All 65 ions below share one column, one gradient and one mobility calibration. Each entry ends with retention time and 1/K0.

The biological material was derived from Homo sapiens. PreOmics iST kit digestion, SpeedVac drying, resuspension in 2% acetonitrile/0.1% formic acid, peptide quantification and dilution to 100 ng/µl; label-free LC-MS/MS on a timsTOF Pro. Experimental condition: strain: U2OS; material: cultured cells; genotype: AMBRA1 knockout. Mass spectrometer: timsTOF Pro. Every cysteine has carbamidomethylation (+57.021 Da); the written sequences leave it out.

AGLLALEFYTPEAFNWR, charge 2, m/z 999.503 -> 1/K0 1.202, RT 37.0 min
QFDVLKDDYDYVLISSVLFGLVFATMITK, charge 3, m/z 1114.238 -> 1/K0 1.130, RT 47.2 min
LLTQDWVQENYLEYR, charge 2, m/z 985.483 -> 1/K0 1.190, RT 26.2 min
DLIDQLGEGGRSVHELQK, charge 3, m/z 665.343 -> 1/K0 0.931, RT 36.4 min
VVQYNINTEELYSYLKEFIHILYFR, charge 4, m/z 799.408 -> 1/K0 0.980, RT 46.2 min
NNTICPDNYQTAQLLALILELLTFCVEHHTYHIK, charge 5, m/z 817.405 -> 1/K0 0.993, RT 46.9 min
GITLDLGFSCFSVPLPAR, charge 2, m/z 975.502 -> 1/K0 1.169, RT 36.5 min
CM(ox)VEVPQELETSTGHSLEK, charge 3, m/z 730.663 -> 1/K0 0.998, RT 17.9 min
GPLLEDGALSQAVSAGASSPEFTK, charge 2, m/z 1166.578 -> 1/K0 1.250, RT 25.2 min
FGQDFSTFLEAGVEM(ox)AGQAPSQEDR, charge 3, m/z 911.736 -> 1/K0 1.111, RT 29.2 min
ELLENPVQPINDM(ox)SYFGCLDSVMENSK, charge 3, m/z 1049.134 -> 1/K0 1.077, RT 31.9 min
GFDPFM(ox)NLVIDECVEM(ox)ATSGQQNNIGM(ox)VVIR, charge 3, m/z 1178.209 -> 1/K0 1.141, RT 35.1 min
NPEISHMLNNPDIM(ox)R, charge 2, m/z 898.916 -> 1/K0 1.119, RT 17.2 min
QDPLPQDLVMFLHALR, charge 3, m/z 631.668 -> 1/K0 0.881, RT 38.2 min
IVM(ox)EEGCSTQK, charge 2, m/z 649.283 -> 1/K0 0.920, RT 0.1 min
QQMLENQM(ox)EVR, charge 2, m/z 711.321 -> 1/K0 0.975, RT 8.9 min
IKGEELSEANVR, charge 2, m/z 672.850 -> 1/K0 0.971, RT 8.9 min
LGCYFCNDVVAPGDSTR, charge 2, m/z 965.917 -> 1/K0 1.147, RT 19.5 min
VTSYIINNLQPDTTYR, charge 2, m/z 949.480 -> 1/K0 1.149, RT 21.6 min
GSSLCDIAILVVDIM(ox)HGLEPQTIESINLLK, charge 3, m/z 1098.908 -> 1/K0 1.135, RT 46.3 min
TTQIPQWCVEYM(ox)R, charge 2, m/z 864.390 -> 1/K0 1.089, RT 20.3 min
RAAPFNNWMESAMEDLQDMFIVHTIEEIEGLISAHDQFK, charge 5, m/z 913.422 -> 1/K0 1.090, RT 47.0 min
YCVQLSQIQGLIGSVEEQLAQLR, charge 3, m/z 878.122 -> 1/K0 1.130, RT 45.6 min
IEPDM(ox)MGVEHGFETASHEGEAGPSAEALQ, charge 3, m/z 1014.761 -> 1/K0 1.065, RT 22.0 min
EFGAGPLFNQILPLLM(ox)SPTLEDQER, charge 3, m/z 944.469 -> 1/K0 1.017, RT 40.5 min
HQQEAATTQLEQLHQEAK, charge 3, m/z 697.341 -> 1/K0 0.978, RT 11.4 min
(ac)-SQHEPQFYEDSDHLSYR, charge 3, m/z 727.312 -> 1/K0 0.891, RT 19.4 min
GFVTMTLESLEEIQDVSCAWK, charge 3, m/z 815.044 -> 1/K0 1.024, RT 40.0 min
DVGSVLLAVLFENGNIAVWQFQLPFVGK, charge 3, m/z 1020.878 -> 1/K0 1.135, RT 47.2 min
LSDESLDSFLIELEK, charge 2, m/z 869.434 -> 1/K0 1.102, RT 34.0 min
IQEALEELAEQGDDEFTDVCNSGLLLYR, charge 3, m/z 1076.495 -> 1/K0 1.105, RT 34.6 min
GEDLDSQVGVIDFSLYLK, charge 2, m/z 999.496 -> 1/K0 1.190, RT 33.0 min
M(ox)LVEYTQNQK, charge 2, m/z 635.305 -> 1/K0 0.942, RT 8.4 min
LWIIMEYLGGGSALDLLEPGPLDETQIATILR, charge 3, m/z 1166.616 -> 1/K0 1.207, RT 46.9 min
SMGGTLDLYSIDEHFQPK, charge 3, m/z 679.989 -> 1/K0 0.950, RT 25.0 min
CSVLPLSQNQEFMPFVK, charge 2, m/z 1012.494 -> 1/K0 1.197, RT 30.0 min
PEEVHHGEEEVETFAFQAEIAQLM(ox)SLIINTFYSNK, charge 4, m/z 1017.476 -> 1/K0 1.017, RT 46.8 min
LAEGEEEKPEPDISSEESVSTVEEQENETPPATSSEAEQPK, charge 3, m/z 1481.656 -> 1/K0 1.218, RT 17.8 min
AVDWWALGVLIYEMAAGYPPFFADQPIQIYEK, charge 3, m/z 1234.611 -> 1/K0 1.217, RT 47.1 min
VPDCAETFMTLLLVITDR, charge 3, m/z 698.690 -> 1/K0 0.944, RT 46.6 min
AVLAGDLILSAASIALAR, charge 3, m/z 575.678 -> 1/K0 0.923, RT 39.8 min
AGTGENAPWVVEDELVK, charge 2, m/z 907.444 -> 1/K0 1.127, RT 24.0 min
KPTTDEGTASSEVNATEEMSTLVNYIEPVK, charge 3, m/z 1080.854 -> 1/K0 1.085, RT 30.4 min
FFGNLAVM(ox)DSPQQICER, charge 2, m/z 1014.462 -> 1/K0 1.173, RT 22.1 min
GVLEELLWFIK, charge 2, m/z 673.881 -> 1/K0 0.972, RT 42.9 min
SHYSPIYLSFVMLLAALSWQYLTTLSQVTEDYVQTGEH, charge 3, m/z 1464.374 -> 1/K0 1.264, RT 47.2 min
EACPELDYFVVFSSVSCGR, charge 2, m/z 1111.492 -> 1/K0 1.236, RT 33.2 min
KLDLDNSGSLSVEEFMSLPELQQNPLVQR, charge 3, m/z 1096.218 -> 1/K0 1.100, RT 35.2 min
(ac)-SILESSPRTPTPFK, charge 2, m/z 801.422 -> 1/K0 1.111, RT 19.8 min
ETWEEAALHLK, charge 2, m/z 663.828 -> 1/K0 0.986, RT 20.9 min
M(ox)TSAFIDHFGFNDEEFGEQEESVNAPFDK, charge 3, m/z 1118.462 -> 1/K0 1.084, RT 27.9 min
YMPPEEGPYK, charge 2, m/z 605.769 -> 1/K0 0.900, RT 11.7 min
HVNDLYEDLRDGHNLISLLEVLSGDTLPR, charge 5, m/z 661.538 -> 1/K0 0.942, RT 41.2 min
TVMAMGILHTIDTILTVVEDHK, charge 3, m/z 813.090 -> 1/K0 1.065, RT 46.8 min
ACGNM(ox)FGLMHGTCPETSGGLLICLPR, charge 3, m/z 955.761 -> 1/K0 1.029, RT 27.6 min
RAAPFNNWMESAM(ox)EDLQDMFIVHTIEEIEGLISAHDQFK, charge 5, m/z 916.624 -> 1/K0 1.079, RT 46.9 min
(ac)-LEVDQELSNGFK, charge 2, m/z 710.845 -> 1/K0 0.992, RT 12.4 min
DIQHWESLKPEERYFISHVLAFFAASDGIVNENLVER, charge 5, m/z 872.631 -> 1/K0 0.959, RT 42.0 min
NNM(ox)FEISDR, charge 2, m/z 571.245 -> 1/K0 0.887, RT 11.2 min
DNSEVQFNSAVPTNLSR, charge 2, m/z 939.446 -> 1/K0 1.136, RT 19.4 min
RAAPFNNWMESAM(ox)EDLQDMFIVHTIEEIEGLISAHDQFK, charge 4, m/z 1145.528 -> 1/K0 1.263, RT 47.0 min
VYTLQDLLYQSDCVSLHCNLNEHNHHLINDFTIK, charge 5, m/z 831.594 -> 1/K0 1.014, RT 29.0 min
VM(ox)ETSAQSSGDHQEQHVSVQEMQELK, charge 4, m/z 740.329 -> 1/K0 0.943, RT 13.6 min
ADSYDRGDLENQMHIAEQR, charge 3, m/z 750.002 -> 1/K0 0.968, RT 15.3 min
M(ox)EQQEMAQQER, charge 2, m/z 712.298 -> 1/K0 0.948, RT 0.8 min